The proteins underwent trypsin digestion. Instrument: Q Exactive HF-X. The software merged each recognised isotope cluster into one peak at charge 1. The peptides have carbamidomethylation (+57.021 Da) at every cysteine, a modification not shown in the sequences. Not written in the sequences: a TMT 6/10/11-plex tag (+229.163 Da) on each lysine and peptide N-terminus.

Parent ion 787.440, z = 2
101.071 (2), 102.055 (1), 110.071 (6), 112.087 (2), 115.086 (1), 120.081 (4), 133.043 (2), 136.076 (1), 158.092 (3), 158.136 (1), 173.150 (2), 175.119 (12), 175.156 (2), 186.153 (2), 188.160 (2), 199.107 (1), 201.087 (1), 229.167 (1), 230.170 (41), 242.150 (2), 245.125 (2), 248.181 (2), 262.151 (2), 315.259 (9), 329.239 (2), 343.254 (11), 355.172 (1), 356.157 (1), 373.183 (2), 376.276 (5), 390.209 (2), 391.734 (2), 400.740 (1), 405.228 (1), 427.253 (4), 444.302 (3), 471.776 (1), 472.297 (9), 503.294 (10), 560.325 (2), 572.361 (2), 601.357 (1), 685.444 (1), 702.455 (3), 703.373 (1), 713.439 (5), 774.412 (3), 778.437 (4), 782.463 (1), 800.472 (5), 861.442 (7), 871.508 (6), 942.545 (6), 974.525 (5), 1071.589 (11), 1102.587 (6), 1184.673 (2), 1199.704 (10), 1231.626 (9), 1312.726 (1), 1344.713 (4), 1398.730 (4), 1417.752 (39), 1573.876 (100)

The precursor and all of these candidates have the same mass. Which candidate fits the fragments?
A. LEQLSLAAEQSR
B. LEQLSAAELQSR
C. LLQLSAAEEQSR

Choice B (LEQLSAAELQSR). b and y ions matched: 14 for A, 19 for B and 7 for C.

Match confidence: almost certain
Assigned peaks: prec+ 1573.876 | tag ion 230.170 | y1+ 175.119 | b1+ 343.254 | b8+ 1071.589 | y4+ 503.294 | y11+ 1231.626 | b2+ 472.297 | a1+ 315.259 | y8+ 861.442 | b7+ 942.545 | y10+ 1102.587 | b6+ 871.508 | b5+ 800.472 | y9+ 974.525 | b4+ 713.439 | prec-H2O++ 778.437 | y1-NH3+ 158.092 | a2+ 444.302 | y7+ 774.412 | Q immonium 101.071 | y2+ 262.151 | y2-NH3+ 245.125 | R-NH3 immonium 112.087 | a3+ 572.361 | b9+ 1184.673 | y3+ 390.209 | y3-NH3+ 373.183 | y6+ 703.373 | E immonium 102.055 | a4+ 685.444 | b5-H2O+ 782.463 | b10+ 1312.726